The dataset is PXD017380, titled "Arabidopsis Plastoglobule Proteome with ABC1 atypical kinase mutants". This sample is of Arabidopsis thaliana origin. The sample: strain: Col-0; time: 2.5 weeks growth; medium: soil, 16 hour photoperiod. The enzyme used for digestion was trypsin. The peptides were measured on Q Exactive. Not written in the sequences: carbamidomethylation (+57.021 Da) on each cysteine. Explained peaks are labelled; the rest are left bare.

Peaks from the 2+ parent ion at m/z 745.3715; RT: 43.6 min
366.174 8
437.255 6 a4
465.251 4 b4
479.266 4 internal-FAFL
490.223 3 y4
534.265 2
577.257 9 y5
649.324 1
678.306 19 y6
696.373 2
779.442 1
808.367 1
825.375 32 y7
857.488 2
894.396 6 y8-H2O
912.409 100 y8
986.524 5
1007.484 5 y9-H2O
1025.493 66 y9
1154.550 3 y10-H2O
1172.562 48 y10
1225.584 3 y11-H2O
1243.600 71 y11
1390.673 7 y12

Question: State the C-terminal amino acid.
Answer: Arginine, R.

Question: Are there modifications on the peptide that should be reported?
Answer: Negative.

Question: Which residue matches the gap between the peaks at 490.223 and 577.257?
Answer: The match is serine (S): gap 87.034, residue mass 87.032.

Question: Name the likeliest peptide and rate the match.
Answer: VFAFLSFTSGEER
Estimated probability: 99%